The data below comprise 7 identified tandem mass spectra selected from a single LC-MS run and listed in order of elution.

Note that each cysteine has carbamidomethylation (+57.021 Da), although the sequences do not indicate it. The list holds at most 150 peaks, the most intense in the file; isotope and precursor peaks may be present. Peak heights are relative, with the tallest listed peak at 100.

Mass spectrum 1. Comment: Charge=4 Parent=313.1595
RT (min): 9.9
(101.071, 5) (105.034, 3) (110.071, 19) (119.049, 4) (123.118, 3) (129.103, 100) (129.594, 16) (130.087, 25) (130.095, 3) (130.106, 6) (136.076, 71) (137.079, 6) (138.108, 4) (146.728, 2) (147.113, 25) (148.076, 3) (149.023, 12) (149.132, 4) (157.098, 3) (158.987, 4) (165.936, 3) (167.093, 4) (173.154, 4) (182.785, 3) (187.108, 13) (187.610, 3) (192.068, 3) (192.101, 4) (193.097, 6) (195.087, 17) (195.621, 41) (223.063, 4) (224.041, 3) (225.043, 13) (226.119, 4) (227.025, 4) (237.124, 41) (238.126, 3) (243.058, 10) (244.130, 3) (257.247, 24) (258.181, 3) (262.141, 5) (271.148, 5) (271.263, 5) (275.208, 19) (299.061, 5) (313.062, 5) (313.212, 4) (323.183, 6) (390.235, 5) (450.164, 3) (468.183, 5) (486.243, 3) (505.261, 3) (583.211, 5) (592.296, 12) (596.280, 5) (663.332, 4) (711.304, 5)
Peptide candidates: {"TYKGHASDDKK": "very strong, 99%"}
Modifications: none
Elemental formula: C53H84N16O19
Precursor mass error: -0.8 ppm
Bonds covered: 6 of 10
From protein: Small ribosomal subunit protein uS19 (rpsS, V5ISF6)
Organism: Bacillus amyloliquefaciens
Assignments:
110.071  immonium H
129.103  y1-H2O
129.594  y2-NH3++
130.087  y1-NH3
130.095  y2-NH3++ isotope
136.076  immonium Y
137.079  immonium Y isotope
138.108  y2++
147.113  y1
167.093  int GH-CO
187.108  y3-NH3++
187.610  y3-NH3++ isotope
195.087  int GH
195.621  y3++
237.124  a2
238.126  a2 isotope
244.130  y4-H2O++
258.181  y2-NH3
275.208  y2
323.183  int KGH
390.235  y3
486.243  int YKGH
505.261  y4
592.296  y5
663.332  y6

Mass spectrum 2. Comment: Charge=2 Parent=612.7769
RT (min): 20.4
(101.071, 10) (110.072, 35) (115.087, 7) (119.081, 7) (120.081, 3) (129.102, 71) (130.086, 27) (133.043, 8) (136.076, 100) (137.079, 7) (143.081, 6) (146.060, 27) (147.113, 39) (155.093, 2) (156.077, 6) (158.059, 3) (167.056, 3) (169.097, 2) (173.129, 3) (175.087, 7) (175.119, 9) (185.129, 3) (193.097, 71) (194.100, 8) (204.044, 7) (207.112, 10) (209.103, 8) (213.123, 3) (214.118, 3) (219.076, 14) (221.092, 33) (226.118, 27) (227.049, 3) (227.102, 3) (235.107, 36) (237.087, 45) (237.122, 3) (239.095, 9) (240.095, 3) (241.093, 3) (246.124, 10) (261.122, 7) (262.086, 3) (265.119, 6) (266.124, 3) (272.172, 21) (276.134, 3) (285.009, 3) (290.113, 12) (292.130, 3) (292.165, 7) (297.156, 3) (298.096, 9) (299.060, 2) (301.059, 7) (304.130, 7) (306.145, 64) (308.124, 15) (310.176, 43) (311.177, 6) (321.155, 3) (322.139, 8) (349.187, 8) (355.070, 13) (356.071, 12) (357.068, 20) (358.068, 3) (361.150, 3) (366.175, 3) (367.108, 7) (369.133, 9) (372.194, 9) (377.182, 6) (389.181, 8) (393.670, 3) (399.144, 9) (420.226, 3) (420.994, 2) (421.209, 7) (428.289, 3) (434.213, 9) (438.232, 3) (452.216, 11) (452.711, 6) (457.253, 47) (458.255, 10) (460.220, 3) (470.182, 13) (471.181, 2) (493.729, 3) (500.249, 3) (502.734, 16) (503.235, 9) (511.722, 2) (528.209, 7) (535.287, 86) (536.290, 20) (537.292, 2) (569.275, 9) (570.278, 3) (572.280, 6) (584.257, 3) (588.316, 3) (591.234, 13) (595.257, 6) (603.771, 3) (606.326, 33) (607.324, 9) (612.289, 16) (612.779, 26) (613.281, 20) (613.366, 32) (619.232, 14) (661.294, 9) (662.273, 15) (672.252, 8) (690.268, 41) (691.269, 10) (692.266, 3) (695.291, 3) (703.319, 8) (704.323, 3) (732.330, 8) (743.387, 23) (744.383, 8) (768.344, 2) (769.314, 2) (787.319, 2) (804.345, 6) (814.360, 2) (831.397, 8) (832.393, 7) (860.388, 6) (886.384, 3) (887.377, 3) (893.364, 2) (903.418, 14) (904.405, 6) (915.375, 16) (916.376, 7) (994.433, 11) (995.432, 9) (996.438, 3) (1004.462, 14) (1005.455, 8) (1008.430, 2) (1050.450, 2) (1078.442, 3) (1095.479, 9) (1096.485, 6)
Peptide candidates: {"GYTCHAPQYK": "very strong, 99%"}
Modifications: only the fixed ones
Elemental formula: C54H77N15O16S
Precursor mass error: -0.1 ppm
Bonds covered: 8 of 9
Assignments:
101.071  immonium Q
110.072  immonium H
129.102  y1-H2O
130.086  y1-NH3
133.043  immonium C(cam)
136.076  immonium Y
137.079  immonium Y isotope
147.113  y1
169.097  int AP
193.097  a2
194.100  a2 isotope
209.103  int HA
221.092  b2
226.118  int PQ
237.122  int YT-CO
262.086  int TC
265.119  int YT
292.130  int QY
292.165  y2-H2O
297.156  int APQ
298.096  int CH
304.130  b3-H2O
310.176  y2
311.177  y2 isotope
322.139  b3
369.133  int CHA
372.194  y6++
389.181  int PQY
399.144  int TCH
420.226  y3-H2O
421.209  y3-NH3
434.213  int HAPQ
438.232  y3
452.216  y7++
460.220  int APQY
470.182  int TCHA
493.729  y8-H2O++
502.734  y8++
503.235  y8++ isotope
535.287  y4
536.290  y4 isotope
537.292  y4 2nd isotope
591.234  a5
603.771  precursor-H2O++
606.326  y5
607.324  y5 isotope
612.779  precursor++
613.281  precursor++ isotope
619.232  b5
662.273  a6
672.252  b6-H2O
690.268  b6
691.269  b6 isotope
743.387  y6
769.314  b7-H2O
787.319  b7
886.384  y7-NH3
887.377  a8
903.418  y7
915.375  b8
916.376  b8 isotope
1004.462  y8
1050.450  a9
1078.442  b9

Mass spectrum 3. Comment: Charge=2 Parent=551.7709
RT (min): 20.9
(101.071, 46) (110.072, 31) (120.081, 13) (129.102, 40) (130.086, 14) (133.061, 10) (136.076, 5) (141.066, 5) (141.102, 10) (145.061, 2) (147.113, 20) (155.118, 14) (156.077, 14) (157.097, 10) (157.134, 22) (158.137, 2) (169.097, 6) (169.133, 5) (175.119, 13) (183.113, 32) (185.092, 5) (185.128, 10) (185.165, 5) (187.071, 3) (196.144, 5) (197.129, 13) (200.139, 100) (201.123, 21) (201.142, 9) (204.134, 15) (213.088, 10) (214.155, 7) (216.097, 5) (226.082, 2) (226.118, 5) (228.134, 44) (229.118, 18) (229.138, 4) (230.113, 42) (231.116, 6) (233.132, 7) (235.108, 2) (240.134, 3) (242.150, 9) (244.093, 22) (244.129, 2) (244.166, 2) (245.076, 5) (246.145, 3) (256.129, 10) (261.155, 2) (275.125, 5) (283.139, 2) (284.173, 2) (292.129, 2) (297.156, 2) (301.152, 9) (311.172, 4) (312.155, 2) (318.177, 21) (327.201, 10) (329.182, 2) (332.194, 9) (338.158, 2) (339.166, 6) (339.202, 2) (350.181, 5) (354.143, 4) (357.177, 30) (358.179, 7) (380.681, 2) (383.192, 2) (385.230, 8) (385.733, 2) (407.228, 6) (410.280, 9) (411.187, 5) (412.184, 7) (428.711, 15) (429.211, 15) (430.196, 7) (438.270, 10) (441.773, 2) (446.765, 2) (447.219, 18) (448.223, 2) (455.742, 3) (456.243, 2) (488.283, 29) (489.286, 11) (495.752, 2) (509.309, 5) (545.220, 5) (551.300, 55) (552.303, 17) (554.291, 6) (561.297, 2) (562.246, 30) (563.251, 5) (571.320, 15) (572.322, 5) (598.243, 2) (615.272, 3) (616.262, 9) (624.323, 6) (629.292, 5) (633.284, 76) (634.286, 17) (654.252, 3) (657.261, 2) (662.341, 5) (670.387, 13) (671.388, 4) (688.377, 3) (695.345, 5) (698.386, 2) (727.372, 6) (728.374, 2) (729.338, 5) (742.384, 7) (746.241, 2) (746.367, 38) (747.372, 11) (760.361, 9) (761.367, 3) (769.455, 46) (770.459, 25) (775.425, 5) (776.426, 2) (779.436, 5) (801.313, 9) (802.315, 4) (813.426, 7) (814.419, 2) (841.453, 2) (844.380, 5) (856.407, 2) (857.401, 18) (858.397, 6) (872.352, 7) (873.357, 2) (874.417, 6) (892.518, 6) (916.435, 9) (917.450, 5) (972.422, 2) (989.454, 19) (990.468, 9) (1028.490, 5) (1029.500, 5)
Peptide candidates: {"LDQLADENGK": "very strong, 99%"}
Modifications: none
Elemental formula: C45H75N13O19
Precursor mass error: -2.7 ppm
Bonds covered: 9 of 9
From protein: Carbon-nitrogen family hydrolase (PV946_09650, A0AAP3YER0)
Organism: Bacillus amyloliquefaciens
Assignments:
101.071  immonium Q
129.102  y1-H2O
130.086  y1-NH3
147.113  y1
201.123  a2
204.134  y2
229.118  b2
301.152  y3-NH3
318.177  y3
329.182  a3
339.166  b3-H2O
357.177  b3
358.179  b3 isotope
428.711  y8-H2O++
429.211  y4-H2O
430.196  y4-NH3
447.219  y4
448.223  y4 isotope
545.220  y5-NH3
562.246  y5
563.251  y5 isotope
615.272  y6-H2O
616.262  y6-NH3
633.284  y6
634.286  y6 isotope
729.338  y7-NH3
746.367  y7
747.372  y7 isotope
857.401  y8-NH3
858.397  y8-NH3 isotope
972.422  y9-NH3
989.454  y9

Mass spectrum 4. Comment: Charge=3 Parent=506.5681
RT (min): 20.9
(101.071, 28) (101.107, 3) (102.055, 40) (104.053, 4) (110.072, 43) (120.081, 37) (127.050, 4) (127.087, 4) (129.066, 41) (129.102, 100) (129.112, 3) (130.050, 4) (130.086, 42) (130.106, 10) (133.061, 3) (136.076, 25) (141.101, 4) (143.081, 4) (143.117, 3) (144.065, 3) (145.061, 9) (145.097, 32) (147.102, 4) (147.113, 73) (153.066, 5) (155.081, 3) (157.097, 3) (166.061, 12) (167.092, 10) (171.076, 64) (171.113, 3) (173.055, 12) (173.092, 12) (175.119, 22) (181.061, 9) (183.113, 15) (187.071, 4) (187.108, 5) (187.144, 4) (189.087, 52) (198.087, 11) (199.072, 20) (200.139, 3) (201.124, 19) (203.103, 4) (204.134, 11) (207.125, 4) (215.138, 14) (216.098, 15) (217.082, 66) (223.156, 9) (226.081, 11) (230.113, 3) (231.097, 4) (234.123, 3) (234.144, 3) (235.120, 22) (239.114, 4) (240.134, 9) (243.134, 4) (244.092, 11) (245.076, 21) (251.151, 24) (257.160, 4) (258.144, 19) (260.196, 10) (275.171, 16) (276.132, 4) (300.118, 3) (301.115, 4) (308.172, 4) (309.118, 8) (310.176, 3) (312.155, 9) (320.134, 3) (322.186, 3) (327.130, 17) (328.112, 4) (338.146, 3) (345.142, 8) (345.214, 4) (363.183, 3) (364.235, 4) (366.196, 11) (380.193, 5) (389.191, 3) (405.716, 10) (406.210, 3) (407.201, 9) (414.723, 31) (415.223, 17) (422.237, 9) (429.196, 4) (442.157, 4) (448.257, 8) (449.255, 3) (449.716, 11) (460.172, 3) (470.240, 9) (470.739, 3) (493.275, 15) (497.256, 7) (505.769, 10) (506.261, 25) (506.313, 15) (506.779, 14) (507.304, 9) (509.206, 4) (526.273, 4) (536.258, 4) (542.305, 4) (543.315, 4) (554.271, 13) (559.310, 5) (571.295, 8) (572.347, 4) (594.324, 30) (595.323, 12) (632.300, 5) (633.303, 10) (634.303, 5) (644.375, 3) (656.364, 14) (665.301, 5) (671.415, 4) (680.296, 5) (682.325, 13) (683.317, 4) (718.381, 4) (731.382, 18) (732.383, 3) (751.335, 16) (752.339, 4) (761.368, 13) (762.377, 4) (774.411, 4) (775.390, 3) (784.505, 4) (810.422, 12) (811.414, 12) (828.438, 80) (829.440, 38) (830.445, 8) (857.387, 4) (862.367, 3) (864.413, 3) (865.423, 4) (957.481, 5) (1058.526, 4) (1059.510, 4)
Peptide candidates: {"TDENTEPHTAFQK": "very strong, 99%"}
Modifications: none
Elemental formula: C64H96N18O25
Precursor mass error: +2.0 ppm
Bonds covered: 10 of 12
Assignments:
101.071  immonium Q
101.107  immonium K
102.055  immonium E
110.072  immonium H
120.081  immonium F
129.102  y1-H2O
130.086  y1-NH3
145.097  int TA-CO
147.113  y1
155.081  int TA-H2O
173.092  int TA
189.087  a2
198.087  int NT-H2O
199.072  b2-H2O
203.103  int TE-CO
207.125  int PH-CO
216.098  int NT
217.082  b2
226.081  int EN-H2O
231.097  int TE
235.120  int PH
239.114  int HT
244.092  int EN
245.076  int DE
257.160  y2-H2O
258.144  y2-NH3
275.171  y2
276.132  int FQ
327.130  int ENT-H2O
328.112  b3-H2O
345.142  int ENT
366.196  y6++
405.716  y7-H2O++
406.210  y7-NH3++
407.201  int PHTA
414.723  y7++
415.223  y7++ isotope
422.237  y3
442.157  b4-H2O
460.172  b4
470.240  y8-H2O++
470.739  y8-H2O++ isotope
493.275  y4
554.271  int PHTAF
594.324  y5
595.323  y5 isotope
731.382  y6
732.383  y6 isotope
810.422  y7-H2O
811.414  y7-NH3
828.438  y7
829.440  y7 isotope
830.445  y7 2nd isotope
957.481  y8
1058.526  y9

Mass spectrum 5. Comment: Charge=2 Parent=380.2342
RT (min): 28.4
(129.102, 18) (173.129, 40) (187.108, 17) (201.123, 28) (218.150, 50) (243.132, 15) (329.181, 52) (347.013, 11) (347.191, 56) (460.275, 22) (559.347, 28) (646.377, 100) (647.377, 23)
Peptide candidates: {"ISVIEAK": "very strong, 99%"}
Modifications: none
Elemental formula: C34H62N8O11
Precursor mass error: +0.1 ppm
Bonds covered: 5 of 6
Assignments:
129.102  y1-H2O
173.129  a2
187.108  int SV
201.123  b2
218.150  y2
243.132  int IE
329.181  y3-H2O
347.191  y3
460.275  y4
559.347  y5
646.377  y6
647.377  y6 isotope

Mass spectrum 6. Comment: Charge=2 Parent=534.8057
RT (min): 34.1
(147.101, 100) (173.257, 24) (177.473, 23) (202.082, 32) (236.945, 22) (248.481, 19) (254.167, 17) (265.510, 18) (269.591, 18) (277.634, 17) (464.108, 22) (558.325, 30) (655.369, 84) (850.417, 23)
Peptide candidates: {"NSVLPPNVTK": "strong, 90%"}
Modifications: none
Elemental formula: C47H81N13O15
Precursor mass error: -0.6 ppm
Bonds covered: 3 of 9
Assignments:
202.082  b2
558.325  y5
655.369  y6

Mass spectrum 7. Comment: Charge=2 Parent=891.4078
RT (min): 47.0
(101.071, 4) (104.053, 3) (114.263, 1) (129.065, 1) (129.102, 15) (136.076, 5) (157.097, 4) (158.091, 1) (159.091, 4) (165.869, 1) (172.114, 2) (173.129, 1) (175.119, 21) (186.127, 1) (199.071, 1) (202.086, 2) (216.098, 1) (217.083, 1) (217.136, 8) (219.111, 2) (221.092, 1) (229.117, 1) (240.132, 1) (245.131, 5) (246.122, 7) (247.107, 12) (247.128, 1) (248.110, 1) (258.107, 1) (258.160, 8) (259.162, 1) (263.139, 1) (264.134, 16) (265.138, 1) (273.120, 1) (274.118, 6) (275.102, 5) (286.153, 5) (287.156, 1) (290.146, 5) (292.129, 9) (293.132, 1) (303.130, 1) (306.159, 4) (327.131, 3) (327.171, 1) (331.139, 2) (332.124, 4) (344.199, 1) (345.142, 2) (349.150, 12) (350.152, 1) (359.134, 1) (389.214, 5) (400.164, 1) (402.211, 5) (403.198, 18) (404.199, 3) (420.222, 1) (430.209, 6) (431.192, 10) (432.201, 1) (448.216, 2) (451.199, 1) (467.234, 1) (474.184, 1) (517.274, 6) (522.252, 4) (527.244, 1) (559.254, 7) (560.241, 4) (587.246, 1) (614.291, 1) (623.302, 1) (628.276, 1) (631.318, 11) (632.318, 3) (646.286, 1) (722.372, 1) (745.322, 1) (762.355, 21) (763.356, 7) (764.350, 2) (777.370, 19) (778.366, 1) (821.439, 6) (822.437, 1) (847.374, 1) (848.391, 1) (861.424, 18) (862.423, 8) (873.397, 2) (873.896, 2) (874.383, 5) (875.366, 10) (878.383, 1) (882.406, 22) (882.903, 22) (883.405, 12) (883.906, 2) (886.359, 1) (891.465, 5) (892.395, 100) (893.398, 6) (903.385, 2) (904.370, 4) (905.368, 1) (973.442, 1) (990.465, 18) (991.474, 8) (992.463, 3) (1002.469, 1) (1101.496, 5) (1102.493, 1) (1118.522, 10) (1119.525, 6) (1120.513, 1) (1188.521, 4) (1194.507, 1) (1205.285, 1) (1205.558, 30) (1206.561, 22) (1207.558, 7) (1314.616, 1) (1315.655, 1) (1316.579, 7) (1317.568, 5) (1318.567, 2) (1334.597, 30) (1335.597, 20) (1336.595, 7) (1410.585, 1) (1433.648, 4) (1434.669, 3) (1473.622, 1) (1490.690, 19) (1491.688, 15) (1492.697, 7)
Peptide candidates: {"QYGVESQEVMNQVDR": "very strong, 99%"}
Modifications: none
Elemental formula: C73H116N22O28S
Precursor mass error: -2.2 ppm
Bonds covered: 13 of 14
Assignments:
101.071  a1
104.053  immonium M
129.102  int GV-CO
136.076  immonium Y
157.097  int GV
158.091  y1-NH3
175.119  y1
199.071  int ES-H2O
216.098  int SQ
217.083  int ES
221.092  int YG
229.117  int VE
258.107  int QE
264.134  a2
265.138  a2 isotope
273.120  y2-NH3
274.118  b2-H2O
275.102  b2-NH3
290.146  y2
292.129  b2
293.132  b2 isotope
327.131  int ESQ-H2O
331.139  b3-H2O
332.124  b3-NH3
345.142  int ESQ
349.150  b3
350.152  b3 isotope
389.214  y3
420.222  a4
430.209  b4-H2O
431.192  b4-NH3
448.216  b4
474.184  int ESQE
517.274  y4
559.254  b5-H2O
614.291  y5-NH3
631.318  y5
632.318  y5 isotope
646.286  b6-H2O
745.322  y6-NH3
762.355  y6
763.356  y6 isotope
861.424  y7
862.423  y7 isotope
882.406  precursor-H2O++
882.903  precursor-H2O++ isotope
883.405  precursor-H2O++ 2nd isotope
883.906  precursor-H2O++ 3rd isotope
903.385  b8-H2O
904.370  b8-NH3
905.368  b8-NH3 isotope
973.442  y8-NH3
990.465  y8
991.474  y8 isotope
1101.496  y9-NH3
1102.493  y9-NH3 isotope
1118.522  y9
1119.525  y9 isotope
1188.521  y10-NH3
1205.558  y10
1206.561  y10 isotope
1207.558  y10 2nd isotope
1316.579  y11-H2O
1334.597  y11
1335.597  y11 isotope
1336.595  y11 2nd isotope
1490.690  y13
1491.688  y13 isotope
1492.697  y13 2nd isotope

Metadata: This one is from Bacillus amyloliquefaciens. Culture supernatant proteins precipitated with ammonium sulfate, FASP digestion with trypsin, C18 desalting; nanoLC-MS/MS on C18 (60 min gradient) with Q Exactive, positive mode, data-dependent top10 HCD. Sample details: strain: Ba168 (CGMCC 6462); material: culture supernatant proteins; medium: inorganic nitrogen medium (glucose, ammonium sulfate); time: 72 h; extract: ammonium sulfate precipitate, tryptic digest. The digesting enzyme was trypsin. Analysis was carried out on Q Exactive.